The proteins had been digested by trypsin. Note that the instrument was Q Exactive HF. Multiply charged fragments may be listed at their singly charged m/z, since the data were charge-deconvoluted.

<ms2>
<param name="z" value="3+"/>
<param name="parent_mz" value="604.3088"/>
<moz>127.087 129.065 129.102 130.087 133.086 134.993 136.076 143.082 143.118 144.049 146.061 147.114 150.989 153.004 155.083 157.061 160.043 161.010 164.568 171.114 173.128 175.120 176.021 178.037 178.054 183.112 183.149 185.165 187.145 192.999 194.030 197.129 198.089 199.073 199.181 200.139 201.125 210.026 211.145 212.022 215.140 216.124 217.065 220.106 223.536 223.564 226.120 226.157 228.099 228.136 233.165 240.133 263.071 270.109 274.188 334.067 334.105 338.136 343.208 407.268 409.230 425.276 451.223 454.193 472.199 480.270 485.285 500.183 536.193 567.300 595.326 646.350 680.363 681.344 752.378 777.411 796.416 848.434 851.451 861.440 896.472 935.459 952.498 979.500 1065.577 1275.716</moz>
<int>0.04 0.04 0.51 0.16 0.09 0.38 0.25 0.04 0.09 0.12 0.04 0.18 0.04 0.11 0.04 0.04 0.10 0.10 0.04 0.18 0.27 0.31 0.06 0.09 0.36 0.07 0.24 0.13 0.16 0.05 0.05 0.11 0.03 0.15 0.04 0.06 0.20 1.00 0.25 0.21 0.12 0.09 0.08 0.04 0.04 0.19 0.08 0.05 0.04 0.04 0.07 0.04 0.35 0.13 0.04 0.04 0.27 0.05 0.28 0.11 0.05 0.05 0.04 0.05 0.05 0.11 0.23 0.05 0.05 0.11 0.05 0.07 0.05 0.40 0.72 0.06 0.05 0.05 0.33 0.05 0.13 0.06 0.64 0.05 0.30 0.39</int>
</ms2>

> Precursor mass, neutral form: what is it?
Take the m/z, subtract 1.00728, multiply what remains by 3, and you get 1809.905 Da.

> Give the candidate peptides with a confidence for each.
M(ox)DATTPLLTVANSHPAR
Match confidence: 99%

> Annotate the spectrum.
175.12 [y1]; 199.07 [b2-CH4SO]; 263.07 [b2]; 270.11 [b3-CH4SO]; 334.11 [b3]; 343.21 [y3]; 425.28 [TPLL internal]; 480.27 [y4]; 536.19 [b5]; 567.30 [y5]; 680.36 [y13-NH3²⁺]; 681.34 [y6]; 752.38 [y7]; 851.45 [y8]; 896.47 [b9-CH4SO]; 935.46 [y9-NH3]; 952.50 [y9]; 1065.58 [y10]; 1275.72 [y12]

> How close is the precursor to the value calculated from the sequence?
Taking 604.3087 as the calculated m/z, the error equals +0.1 ppm.

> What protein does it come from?
Vacuolar calcium ion transporter (VCX1, Q99385, Saccharomyces cerevisiae), residues 1 to 17.